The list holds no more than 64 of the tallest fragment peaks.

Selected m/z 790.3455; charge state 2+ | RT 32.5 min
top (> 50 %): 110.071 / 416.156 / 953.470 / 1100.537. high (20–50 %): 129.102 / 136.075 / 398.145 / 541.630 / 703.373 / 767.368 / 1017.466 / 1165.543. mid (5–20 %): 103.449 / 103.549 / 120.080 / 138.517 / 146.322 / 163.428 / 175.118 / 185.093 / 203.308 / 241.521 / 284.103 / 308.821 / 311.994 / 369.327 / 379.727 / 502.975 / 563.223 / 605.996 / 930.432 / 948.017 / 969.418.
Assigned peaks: y9-CH4SO 953.470, b3 416.156, y10-CH4SO 1100.537, Imm-H 110.071, y9 1017.466, b3-H2O 398.145, y7-CH4SO 703.373, Imm-Y 136.075, y7 767.368, b4 563.223, y8 930.432, y1 175.118, Imm-F 120.080
Putative IDs:
  DYHFSYGTSSIM(ox)R [very likely]
Mods: oxidation on M12
Molecular formula: C69H98N18O23S
Explained intensity: 61%
Bond coverage: 5 of 12
Organism: Prevotella intermedia
Order not shown by the fragments: D1-H3, G7-M12

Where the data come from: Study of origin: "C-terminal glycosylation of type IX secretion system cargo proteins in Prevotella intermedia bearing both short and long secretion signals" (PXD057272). Sample source (organism): Prevotella intermedia ATCC 25611 = DSM 20706. Sample details: strain: ATCC 25611; medium: brain-heart infusion and tryptic soy broth with hemin, vitamin K and cysteine; time: 24 h growth. Protein digestion was performed with trypsin. Run on Orbitrap Fusion Lumos.